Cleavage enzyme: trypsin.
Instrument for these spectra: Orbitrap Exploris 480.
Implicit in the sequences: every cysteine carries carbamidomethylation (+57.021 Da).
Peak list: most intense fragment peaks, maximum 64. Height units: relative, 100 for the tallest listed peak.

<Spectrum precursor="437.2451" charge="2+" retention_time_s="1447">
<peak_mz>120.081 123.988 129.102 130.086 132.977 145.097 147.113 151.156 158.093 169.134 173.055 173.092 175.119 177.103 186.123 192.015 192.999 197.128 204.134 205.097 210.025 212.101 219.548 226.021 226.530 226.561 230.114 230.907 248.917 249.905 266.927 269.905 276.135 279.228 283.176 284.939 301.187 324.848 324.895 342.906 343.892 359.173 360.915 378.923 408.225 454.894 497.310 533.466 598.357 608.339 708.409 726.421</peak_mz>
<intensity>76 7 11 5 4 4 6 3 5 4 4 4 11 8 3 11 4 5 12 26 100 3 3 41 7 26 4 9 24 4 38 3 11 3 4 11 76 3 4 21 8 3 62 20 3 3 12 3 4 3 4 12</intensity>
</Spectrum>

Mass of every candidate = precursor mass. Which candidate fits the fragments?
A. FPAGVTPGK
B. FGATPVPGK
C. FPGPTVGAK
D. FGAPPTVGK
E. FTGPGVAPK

FGATPVPGK, listed as B. Matches among the b and y ions: 4 for A, 8 for B, 2 for C, 6 for D and 2 for E.

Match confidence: 0.99
Fragment ions: 301.187 y3, 120.081 Imm-F, 205.097 b2, 204.134 y2, 726.421 y8, 497.310 y5, 129.102 y1-H2O, 276.135 b3, 177.103 a2, 147.113 y1, 130.086 y1-NH3, 230.114 internal GAT, 598.357 y6, 708.409 y8-H2O, 283.176 y3-H2O, 359.173 b4-H2O, 186.123 y2-H2O